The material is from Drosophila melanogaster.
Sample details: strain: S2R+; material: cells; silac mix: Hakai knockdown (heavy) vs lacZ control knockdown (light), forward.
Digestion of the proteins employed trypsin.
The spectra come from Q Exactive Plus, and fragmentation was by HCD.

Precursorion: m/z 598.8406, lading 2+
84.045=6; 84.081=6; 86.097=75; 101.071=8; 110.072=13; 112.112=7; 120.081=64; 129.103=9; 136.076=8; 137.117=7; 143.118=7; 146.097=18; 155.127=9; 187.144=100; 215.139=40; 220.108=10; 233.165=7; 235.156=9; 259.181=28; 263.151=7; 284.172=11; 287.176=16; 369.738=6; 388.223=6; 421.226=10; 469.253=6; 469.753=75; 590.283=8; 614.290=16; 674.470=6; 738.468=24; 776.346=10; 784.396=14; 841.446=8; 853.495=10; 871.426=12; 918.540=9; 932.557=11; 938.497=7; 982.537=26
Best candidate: TLEDPLM[+15.9949]LIK[+8.0142] (prob. 0.55)
Observed mass: 1195.667 Da
Peak assignments: 155.127 y1, 738.468 y6, 369.738 y6(2+), 853.495 y7, 982.537 y8, 215.139 b2, 137.117 y1-18, 674.470 y6-64, 918.540 y8-64, 187.144 a2, 84.045 imm. E-18, 86.097 imm. L/I